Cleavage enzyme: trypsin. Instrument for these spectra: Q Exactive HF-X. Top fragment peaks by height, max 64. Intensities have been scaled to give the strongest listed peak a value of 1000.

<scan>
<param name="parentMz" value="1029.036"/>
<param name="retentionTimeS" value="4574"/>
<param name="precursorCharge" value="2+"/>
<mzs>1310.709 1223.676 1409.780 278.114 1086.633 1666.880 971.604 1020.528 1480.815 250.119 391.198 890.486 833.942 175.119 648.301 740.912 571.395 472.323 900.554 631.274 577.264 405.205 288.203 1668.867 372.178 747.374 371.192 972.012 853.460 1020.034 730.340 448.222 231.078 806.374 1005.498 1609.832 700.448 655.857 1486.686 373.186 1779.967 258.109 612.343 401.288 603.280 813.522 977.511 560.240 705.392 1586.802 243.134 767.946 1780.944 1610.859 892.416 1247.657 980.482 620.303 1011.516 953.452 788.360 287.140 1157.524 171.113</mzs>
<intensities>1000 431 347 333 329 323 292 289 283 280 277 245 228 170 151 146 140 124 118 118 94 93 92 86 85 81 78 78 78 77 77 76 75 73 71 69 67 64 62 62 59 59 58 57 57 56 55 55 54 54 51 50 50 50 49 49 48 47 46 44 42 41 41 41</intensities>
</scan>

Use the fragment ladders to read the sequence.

Charge 2+ and m/z 1029.036 put the neutral mass of the precursor at 2056.057 Da.

y series, C-terminal end first, starting from the mass of water plus a proton (19.018):
y1 175.119: +156.101 = R
y2 288.203: +113.084 = L/I
y3 401.288: +113.085 = L/I
y4 472.323: +71.035 = A
y5 571.395: +99.072 = V
y7 813.522: +242.127 = a gap that fits E + L/I, or K + N (order open)
y8 900.554: +87.032 = S
y? 1223.676: +323.122 = a gap that fits H + W (order open)
y? 1310.709: +87.033 = S
y? 1409.780: +99.071 = V
y? 1480.815: +71.035 = A
y? 1666.880: +186.065 = a gap that fits W, or A + D, or E + G (order open)
y? 1779.967: +113.087 = L/I
MH+ - last y ion: 277.10 = a gap that fits N + Y (order open)

b series, reading in from the N-terminus, initial value a proton (1.007):
b2 278.114: +277.107 = a gap that fits N + Y (order open)
b3 391.198: +113.084 = L/I
b4 448.222: +57.024 = G
b5 577.264: +129.042 = E
b6 648.301: +71.037 = A
b7 747.374: +99.073 = V
b? 1157.524: +410.150 = unidentified residues
b? 1486.686: +329.162 = unidentified residues

From these steps alone: <gap 277.107>LGEAVS<gap 323.122>S<gap 242.127>VALLR. Each L may be isoleucine.

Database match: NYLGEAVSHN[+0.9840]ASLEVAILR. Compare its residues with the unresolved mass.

277.107: NY, 277.106 by calculation
323.122: HN[+0.9840]A, 323.123 by calculation
242.127: LE, 242.127 by calculation
Peptide mass: 2056.059 Da (calculated).

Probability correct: 99%
Labelled peaks: 1310.71 y12, 1223.68 y11, 1409.78 y13, 278.11 b2, 1666.88 y16, 1020.53 parent-NH3^2+, 1480.82 y14, 250.12 a2, 391.20 b3, 890.49 y17^2+, 833.94 y16^2+, 175.12 y1, 648.30 b6, 740.91 y14^2+, 571.40 y5, 472.32 y4, 900.55 y8, 631.27 b6-NH3, 577.26 b5, 288.20 y2, 747.37 b7, 371.19 LGEA internal, 972.01 y18^2+, 1020.03 parent-H2O^2+, 730.34 b7-NH3, 448.22 b4, 655.86 y12^2+, 1486.69 b14, 373.19 b3-H2O, 1779.97 y17, 258.11 GEA internal, 612.34 y11^2+, 401.29 y3, 813.52 y7, 560.24 b5-NH3, 705.39 y13^2+, 243.13 LE internal, 620.30 a6, 953.45 b9-H2O, 1157.52 b11, 171.11 LG internal